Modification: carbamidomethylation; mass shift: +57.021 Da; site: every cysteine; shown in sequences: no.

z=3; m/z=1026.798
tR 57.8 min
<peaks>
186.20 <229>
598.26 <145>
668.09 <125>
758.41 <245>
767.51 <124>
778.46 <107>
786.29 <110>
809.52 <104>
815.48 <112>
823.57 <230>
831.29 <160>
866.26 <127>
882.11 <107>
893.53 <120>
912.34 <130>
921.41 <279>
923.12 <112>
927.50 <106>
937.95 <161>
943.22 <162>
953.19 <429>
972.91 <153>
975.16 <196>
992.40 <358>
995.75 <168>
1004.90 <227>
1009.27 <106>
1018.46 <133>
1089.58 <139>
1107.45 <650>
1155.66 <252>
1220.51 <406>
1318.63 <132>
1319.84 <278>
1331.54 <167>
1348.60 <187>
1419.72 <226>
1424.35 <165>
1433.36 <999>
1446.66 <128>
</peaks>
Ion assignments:
598.26,y4
758.41,y5
921.41,y6
992.40,y7
1107.45,y8
1220.51,y9
1348.60,y10
1419.72,y11
1155.66,y18^2+
1433.36,y23^2+
866.26,b15^2+
1331.54,y10-NH3
1424.35,y23-H2O^2+
186.20,a2
Ranking:
1) NVPESEIFQKETEQAQLDAYCYQCK - 0.90
Elemental formula: C132H200N34O47S2
Calculated monoisotopic mass: 3077.3747 Da
Matched intensity: 52%
Cleavages seen: 10 of 24
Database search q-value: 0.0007
From protein: LOW QUALITY PROTEIN: cardiomyopathy-associated protein 5 (CMYA5, A0A6J0SWW5)
Taxon: Pogona vitticeps
Observed mass: 3077.372 Da
Residues whose order the peaks leave open: N1-V2, P3-I7, F8-Q14, Y22-K25

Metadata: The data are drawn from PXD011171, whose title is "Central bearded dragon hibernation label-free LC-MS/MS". Taxonomy: Pogona vitticeps. Digestion protease: trypsin. Recorded on Orbitrap Fusion Lumos. Expect fragment mass errors of up to 0.5 m/z.